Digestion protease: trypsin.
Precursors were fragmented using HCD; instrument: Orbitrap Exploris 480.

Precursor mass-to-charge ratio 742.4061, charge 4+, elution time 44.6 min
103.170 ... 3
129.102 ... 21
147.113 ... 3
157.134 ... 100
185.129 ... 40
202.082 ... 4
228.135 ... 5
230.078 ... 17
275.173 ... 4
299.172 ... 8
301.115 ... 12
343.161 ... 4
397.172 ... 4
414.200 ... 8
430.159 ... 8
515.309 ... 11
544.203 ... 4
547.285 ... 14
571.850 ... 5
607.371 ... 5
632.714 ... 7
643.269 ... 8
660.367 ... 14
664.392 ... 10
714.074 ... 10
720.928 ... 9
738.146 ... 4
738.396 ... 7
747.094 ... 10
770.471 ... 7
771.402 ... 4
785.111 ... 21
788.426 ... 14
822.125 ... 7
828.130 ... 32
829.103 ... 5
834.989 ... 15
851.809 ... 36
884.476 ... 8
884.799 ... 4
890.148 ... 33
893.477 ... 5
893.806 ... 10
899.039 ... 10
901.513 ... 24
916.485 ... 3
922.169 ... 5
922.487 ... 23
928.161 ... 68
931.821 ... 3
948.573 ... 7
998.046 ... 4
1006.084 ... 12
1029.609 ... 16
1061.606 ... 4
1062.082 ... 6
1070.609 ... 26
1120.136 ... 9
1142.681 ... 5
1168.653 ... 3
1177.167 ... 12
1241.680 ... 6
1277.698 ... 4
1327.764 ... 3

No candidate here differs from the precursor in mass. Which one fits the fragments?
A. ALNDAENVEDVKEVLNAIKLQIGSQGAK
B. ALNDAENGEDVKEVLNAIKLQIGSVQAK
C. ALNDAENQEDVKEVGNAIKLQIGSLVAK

Answer: A (ALNDAENVEDVKEVLNAIKLQIGSQGAK).

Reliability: 0.99
Peak labels: 129.102 is y1-H2O; 147.113 is y1; 157.134 is a2; 185.129 is b2; 202.082 is int(ND-CO); 228.135 is int(LN); 230.078 is int(ND); 275.173 is y3; 299.172 is b3; 301.115 is int(NDA); 343.161 is int(LND); 397.172 is b4-NH3; 414.200 is b4; 430.159 is int(NDAE); 515.309 is y10^2; 547.285 is y6; 571.850 is y11^2; 607.371 is y12^2; 632.714 is y18^3; 660.367 is y7; 664.392 is y13^2; 714.074 is y20^3; 720.928 is y14^2; 738.146 is precursor-NH3^4; 738.396 is precursor-NH3^4 13C; 747.094 is y21^3; 770.471 is y15^2; 771.402 is y8-NH3; 785.111 is y22^3; 788.426 is y8; 828.130 is y23^3; 834.989 is y16^2; 851.809 is y24^3; 884.476 is y9-NH3; 890.148 is y25^3; 899.039 is y17^2; 901.513 is y9; 928.161 is y26^3; 948.573 is y18^2; 1006.084 is y19^2; 1029.609 is y10; 1061.606 is y20-H2O^2; 1062.082 is y20-NH3^2; 1070.609 is y20^2; 1120.136 is y21^2; 1142.681 is y11; 1168.653 is y22-NH3^2; 1177.167 is y22^2; 1241.680 is y23^2; 1327.764 is y13